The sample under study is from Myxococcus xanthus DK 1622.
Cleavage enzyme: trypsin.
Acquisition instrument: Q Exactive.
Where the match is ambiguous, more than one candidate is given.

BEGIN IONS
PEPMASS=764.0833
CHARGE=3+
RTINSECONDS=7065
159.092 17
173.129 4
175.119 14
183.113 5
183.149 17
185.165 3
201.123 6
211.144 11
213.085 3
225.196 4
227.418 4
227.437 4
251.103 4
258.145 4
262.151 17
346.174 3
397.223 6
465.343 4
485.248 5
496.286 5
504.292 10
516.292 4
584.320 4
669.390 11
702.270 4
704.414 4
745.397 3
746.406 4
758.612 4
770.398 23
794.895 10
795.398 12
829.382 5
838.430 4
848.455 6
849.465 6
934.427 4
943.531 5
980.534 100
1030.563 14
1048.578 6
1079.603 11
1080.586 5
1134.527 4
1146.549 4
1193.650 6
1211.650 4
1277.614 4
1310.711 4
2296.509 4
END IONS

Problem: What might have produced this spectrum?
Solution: APHVVSLGSLSYVPLWVFYR
Estimated probability: 0.99
Could also be: -

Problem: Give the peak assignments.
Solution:
W immonium: 159.092
int. SL-28: 173.129
y(1): 175.119
int. SL-18: 183.113
int. PL-28: 183.149
int. SL: 201.123
int. PL: 211.144
int. SY: 251.103
int. SLG: 258.145
int. PLW: 397.223
y(3): 485.248
b(5): 504.292
y(4): 584.320
b(7): 704.414
y(5): 770.398
b(9): 848.455
b(9) isotope: 849.465
y(7): 980.534
b(11)-18: 1030.563
b(11): 1048.578
y(8): 1079.603
b(12): 1211.650
b(13): 1310.711

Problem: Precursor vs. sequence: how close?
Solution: Since the calculated m/z is 764.0843, the error works out to -1.3 ppm.

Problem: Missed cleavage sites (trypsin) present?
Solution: Missed cleavages: none.

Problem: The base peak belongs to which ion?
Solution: The peak at m/z 980.534 belongs to y(7), i.e. the last 7 residues (PLWVFYR), charge 1+.

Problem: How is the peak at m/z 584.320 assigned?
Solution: m/z 584.320 represents y(4), namely the last 4 residues (VFYR), charge 1+.